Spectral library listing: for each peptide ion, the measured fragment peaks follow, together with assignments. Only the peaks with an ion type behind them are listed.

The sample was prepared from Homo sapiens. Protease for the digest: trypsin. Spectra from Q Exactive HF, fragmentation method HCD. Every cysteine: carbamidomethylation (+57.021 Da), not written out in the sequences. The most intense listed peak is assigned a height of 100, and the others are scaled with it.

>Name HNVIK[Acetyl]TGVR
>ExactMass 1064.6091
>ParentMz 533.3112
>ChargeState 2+
#  mz  Height  assignment
1  928.558  100  y8
2  814.515  72  y7
3  252.109  57  b2
4  715.446  46  y6
5  602.362  26  y5
6  333.167  23  b3-H2O
7  235.082  20  b2-NH3
8  524.803  15  precursor-NH3^2
9  351.178  14  b3
10  432.258  12  y4
11  911.525  10  y8-NH3
12  415.227  7  y4-NH3
13  464.261  6  b4
14  214.118  5  int. NV
15  331.207  5  y3
16  224.114  5  a2
17  585.338  4  y5-NH3
18  334.148  3  b3-NH3
ID confidence: very high

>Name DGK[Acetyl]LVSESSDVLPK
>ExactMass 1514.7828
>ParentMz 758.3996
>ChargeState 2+
#  mz  Height  assignment
1  343.161  100  b3
2  961.483  27  y9
3  244.165  24  y2
4  1060.562  21  y10
5  456.246  15  b4
6  357.248  12  y3
7  325.151  11  b3-H2O
8  1173.631  10  y11
9  874.449  7  y8
10  745.407  6  y7
11  537.299  4  b5-H2O
12  389.166  4  int. SSDV
13  456.311  3  y4
14  571.346  3  y5
ID confidence: very high